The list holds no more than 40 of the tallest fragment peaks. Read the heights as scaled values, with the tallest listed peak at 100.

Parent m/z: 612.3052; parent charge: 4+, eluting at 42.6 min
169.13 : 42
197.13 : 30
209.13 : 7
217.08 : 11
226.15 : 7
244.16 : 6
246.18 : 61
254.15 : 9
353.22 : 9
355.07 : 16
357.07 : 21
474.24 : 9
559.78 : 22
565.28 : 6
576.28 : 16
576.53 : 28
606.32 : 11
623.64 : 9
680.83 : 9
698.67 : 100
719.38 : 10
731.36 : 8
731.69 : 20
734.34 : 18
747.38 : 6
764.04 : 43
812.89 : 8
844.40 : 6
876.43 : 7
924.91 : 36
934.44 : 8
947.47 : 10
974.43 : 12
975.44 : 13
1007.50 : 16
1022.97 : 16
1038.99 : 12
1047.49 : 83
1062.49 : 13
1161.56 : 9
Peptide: (cam)-VPVPEDKYTAQVDAEEKEDVK
Reliability: good, 85%
Formula: C106H168N26O40
Calculated monoisotopic mass: 2445.1911 Da
Intensity explained: 66%
Backbone bonds with an ion: 13 of 20
From protein: ATP synthase peripheral stalk subunit d, mitochondrial (ATP5PD, O75947)
Species: Homo sapiens
Neutral mass: 2445.192 Da
Identified fragments:
| m/z | ion |
|---|---|
| 246.18 | y2 |
| 747.38 | y6 |
| 876.43 | y7 |
| 947.47 | y8 |
| 474.24 | y8^2 |
| 1062.49 | y9 |
| 1161.56 | y10 |
| 680.83 | y12^2 |
| 731.36 | y13^2 |
| 812.89 | y14^2 |
| 934.44 | y16^2 |
| 1047.49 | y18^2 |
| 698.67 | y18^3 |
| 731.69 | y19^3 |
| 764.04 | y20^3 |
| 254.15 | b2 |
| 353.22 | b3 |
| 734.34 | b19^3 |
| 1038.99 | y18-17^2 |
| 226.15 | a2 |
| 169.13 | PV-28 internal |
| 197.13 | PV internal |

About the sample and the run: The sample was taken from Homo sapiens. The digest was prepared with trypsin. The fragmentation method was HCD, and the measurements were made on Orbitrap Fusion Lumos.